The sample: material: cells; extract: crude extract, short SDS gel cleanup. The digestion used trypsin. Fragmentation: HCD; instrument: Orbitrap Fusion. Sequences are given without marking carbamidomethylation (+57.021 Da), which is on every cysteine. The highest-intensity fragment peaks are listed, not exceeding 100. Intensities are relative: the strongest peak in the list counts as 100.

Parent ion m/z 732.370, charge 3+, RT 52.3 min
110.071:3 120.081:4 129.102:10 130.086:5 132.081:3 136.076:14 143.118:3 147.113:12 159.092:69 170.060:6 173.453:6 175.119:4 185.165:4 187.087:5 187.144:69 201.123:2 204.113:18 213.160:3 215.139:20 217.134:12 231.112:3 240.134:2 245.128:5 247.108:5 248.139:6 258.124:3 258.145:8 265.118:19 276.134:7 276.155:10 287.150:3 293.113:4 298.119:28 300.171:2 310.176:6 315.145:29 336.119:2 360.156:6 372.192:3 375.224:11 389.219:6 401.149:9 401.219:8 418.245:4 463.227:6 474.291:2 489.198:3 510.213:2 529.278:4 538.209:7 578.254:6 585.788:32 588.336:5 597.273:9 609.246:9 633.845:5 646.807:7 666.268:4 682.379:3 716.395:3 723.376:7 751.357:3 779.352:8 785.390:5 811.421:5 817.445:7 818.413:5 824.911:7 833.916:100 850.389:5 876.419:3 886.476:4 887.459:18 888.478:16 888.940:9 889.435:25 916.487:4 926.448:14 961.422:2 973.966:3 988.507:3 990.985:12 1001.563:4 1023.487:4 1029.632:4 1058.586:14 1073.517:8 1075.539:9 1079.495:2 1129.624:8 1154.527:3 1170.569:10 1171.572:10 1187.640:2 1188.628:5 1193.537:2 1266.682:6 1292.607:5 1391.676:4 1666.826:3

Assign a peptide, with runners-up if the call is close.
TLWQPGMDHAGIATQNVVEK - 0.99

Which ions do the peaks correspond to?
110.071 Imm-H; 129.102 y1-H2O; 130.086 y1-NH3; 147.113 y1; 159.092 Imm-W; 187.144 a2; 215.139 b2; 258.145 y2-H2O; 276.155 y2; 287.150 internal-WQ-CO; 300.171 internal-LW; 315.145 internal-WQ; 375.224 y3; 401.149 internal-PGMD; 401.219 b3; 474.291 y4; 529.278 b4; 538.209 internal-PGMDH; 588.336 y5; 609.246 internal-PGMDHA; 633.845 y12++; 716.395 y6; 785.390 y15++; 817.445 y7; 824.911 y16-H2O++; 833.916 y16++; 888.478 y8; 888.940 y17-H2O++; 889.435 y17-NH3++; 990.985 y18++; 1001.563 y9; 1058.586 y10; 1129.624 y11; 1266.682 y12; 1666.826 y16

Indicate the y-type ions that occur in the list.
y1, y2, y3, y4, y5, y6, y7, y8, y9, y10, y11, y12, y15, y16 and y18.